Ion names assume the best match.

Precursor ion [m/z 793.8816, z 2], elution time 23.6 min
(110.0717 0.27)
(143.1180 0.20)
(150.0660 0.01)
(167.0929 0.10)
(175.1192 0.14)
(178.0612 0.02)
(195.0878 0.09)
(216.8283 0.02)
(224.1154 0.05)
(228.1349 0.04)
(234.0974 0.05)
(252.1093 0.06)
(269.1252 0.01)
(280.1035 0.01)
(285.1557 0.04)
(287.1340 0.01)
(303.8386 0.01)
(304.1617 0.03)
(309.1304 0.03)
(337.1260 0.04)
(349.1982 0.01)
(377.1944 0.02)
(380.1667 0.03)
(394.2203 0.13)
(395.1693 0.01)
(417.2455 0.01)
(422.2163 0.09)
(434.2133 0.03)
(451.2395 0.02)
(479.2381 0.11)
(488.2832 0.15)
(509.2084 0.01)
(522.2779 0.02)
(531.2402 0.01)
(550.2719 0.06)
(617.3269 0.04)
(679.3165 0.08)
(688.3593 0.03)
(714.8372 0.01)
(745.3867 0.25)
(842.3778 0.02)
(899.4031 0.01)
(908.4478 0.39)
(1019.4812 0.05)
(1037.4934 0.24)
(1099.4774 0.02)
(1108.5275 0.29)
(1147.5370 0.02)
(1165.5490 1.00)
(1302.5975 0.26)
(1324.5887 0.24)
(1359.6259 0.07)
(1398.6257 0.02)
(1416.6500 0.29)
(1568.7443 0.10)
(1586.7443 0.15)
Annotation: {"175.12": "y1 +R", "304.16": "y2 +E", "417.25": "y3 +L", "488.28": "y4 +A", "617.33": "y5 +E", "688.36": "y6 +A", "745.39": "y7 +G", "908.45": "y8 +Y", "1037.49": "y9 +E", "1108.53": "y10 +A", "1165.55": "y11 +G", "1302.60": "y12 +H", "1359.63": "y13 +G", "1416.65": "y14 +G", "228.13": "b2 +[Carbamidomethyl]-IG", "285.16": "b3 +G", "422.22": "b4 +H", "479.24": "b5 +G", "550.27": "b6 +A", "679.32": "b7 +E", "842.38": "b8 +Y", "899.40": "b9 +G", "1099.48": "b11 +AE", "287.13": "y2-NH3", "1019.48": "y9-H2O", "1147.54": "y11-H2O", "1398.63": "y14-H2O", "143.12": "a1", "394.22": "a4", "451.24": "a5", "522.28": "a6", "167.09": "internal GH-CO", "195.09": "internal GH", "252.11": "internal GGH", "309.13": "internal GGHG", "395.17": "internal HGAE", "110.07": "immonium H"}
Hits:
* [Carbamidomethyl]-IGGHGAEYGAEALER: 90%
Matched intensity: 85%
Bond coverage: 14 of 14
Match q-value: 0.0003
Precursor neutral mass: 1585.749 Da
Order not shown by the fragments: none

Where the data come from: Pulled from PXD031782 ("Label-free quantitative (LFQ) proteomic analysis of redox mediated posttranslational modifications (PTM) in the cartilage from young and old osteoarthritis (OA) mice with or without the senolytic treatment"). Sample species: Mus musculus. The protein sample was treated with trypsin for digestion. Instrument: Q Exactive HF.